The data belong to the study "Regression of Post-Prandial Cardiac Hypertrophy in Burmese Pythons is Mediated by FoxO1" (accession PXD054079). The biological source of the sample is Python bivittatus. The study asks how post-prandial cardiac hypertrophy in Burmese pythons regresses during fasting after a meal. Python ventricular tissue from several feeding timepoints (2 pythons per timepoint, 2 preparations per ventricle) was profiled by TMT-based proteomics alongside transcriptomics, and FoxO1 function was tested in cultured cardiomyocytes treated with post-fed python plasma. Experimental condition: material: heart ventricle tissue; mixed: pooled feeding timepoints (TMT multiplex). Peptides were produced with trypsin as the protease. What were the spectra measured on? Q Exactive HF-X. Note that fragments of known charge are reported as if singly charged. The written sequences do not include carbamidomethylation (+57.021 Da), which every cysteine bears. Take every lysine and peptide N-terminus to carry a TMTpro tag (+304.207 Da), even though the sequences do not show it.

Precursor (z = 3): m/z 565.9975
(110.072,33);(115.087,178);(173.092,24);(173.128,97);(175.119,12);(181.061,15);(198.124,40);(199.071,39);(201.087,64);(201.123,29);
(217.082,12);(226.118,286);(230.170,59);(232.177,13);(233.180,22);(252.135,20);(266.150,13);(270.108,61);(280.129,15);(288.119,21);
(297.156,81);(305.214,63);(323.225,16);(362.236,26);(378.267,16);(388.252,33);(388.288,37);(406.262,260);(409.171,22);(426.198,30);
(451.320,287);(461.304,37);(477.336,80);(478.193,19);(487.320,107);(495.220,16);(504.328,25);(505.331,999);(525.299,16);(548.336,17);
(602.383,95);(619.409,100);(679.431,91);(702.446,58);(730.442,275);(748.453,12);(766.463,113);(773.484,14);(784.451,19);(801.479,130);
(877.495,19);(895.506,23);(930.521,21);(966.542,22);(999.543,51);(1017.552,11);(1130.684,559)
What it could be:
  TVPQAESLDK, 0.99
PTMs: only the fixed ones
Molecular formula: C62[13C]14H128N14[15N]4O24
Monoisotopic mass: 1694.9700 Da
Precursor error: +0.4 ppm
Share of listed intensity explained: 74%
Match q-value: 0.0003
Source protein: GTP:AMP phosphotransferase AK3, mitochondrial (AK3, A0A9F2R087)
Organism: Python bivittatus
Labelled peaks: 173.092 = internal AE-CO, 173.128 = internal SL-CO, 198.124 = internal PQ-CO, 199.071 = internal ES-H2O, 201.087 = internal AE, 201.123 = internal SL, 217.082 = internal ES, 226.118 = internal PQ, 270.108 = internal AES-H2O, 288.119 = internal AES, 297.156 = internal PQA, 305.214 = intact tag, 378.267 = a1+, 406.262 = b1+, 426.198 = internal PQAE, 451.320 = y1+, 477.336 = a2+, 487.320 = b2-H2O+, 505.331 = b2+, 548.336 = y2-H2O+, 602.383 = b3+, 679.431 = y3+, 702.446 = a4+, 730.442 = b4+, 748.453 = y4-H2O+, 766.463 = y4+, 773.484 = a5+, 784.451 = b5-NH3+, 801.479 = b5+, 877.495 = y5-H2O+, 895.506 = y5+, 930.521 = b6+, 966.542 = y6+, 999.543 = b7-H2O+, 1017.552 = b7+